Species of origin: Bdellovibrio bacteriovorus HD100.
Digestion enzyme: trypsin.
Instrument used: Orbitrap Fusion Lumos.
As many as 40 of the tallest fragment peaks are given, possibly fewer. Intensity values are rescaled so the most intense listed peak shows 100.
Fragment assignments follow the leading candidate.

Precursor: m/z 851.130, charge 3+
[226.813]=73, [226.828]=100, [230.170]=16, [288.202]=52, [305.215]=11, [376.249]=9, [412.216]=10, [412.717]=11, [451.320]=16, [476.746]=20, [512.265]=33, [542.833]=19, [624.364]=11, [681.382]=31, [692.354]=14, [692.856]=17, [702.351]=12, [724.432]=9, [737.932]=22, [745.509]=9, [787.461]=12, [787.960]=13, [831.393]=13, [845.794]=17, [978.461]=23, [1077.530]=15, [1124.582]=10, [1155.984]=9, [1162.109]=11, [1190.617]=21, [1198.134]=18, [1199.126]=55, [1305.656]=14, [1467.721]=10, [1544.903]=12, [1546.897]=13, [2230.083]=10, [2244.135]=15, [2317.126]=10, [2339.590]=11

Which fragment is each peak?
288.202	y2
681.382	b6^2
978.461	y8
737.932	b7^2
1190.617	y10
542.833	b4^2
1077.530	y9
831.393	y7
787.960	b8^2+i
787.461	b8^2
702.351	y6
624.364	b5^2
305.215	whole tag
1467.721	y12
376.249	b1

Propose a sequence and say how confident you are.
1. [TMTpro]-AEK[TMTpro]FYNLVFENQGDLR 99%

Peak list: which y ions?
y2, y6, y7, y8, y9, y10 and y12.

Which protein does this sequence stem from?
Disulfide interchange protein (Bd0789, Q6MPQ8), residues 165 to 180.

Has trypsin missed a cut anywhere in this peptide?
n = 1; after K3.

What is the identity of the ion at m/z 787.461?
That's b8^2 at m/z 787.461, in other words the first 8 residues (AEKFYNLV), charge 2+.